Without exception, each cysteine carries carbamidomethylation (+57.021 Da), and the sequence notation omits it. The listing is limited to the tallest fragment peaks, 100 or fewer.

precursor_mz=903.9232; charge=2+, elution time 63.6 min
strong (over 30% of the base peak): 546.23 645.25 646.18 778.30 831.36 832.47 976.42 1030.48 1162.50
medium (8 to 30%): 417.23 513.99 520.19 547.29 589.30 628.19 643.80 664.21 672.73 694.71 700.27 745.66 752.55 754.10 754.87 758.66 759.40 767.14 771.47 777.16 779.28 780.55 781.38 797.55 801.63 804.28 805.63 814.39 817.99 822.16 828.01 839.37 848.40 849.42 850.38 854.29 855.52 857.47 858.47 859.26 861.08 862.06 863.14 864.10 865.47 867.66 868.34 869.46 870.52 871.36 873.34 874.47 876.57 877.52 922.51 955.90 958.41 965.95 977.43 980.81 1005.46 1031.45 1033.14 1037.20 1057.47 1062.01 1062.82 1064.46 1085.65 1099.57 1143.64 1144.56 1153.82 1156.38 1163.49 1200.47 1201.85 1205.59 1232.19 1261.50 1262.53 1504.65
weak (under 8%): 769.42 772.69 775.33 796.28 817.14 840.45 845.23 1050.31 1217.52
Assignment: (pyro)-QTSYGSGLQAWVENQR (99%)
Elemental formula: C78H115N23O27; Calculated monoisotopic mass: 1805.8333 Da; Intensity explained: 42%; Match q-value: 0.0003; Measured neutral mass: 1805.832 Da; Order not shown by the fragments: T2-G5, Q9-A10, Q15-R16
Matched peaks: {"y3": 417.23, "y4": 546.23, "y5": 645.25, "y6": 831.36, "y8": 1030.48, "y9": 1143.64, "y10": 1200.47, "y15²⁺": 848.40, "b5": 520.19, "b7": 664.21, "b10": 976.42, "b11": 1162.50, "b12": 1261.50, "b14": 1504.65, "y6-NH3": 814.39, "b10-H2O": 958.41, "b11-H2O": 1144.56, "y4 13C": 547.29, "y5 13C": 646.18, "y6 13C": 832.47, "b10 13C": 977.43, "y8 13C": 1031.45, "b11 13C": 1163.49, "b12 13C": 1262.53}

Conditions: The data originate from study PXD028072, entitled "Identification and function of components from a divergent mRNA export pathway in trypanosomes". Taxon: Trypanosoma cruzi Dm28c. Sample details: strain: Dm28c; treatment: pull-down bait TcSub2. The digesting enzyme was trypsin. MS/MS acquired on LTQ Orbitrap XL ETD. Fragment masses are of low resolution, good to about 0.5 m/z.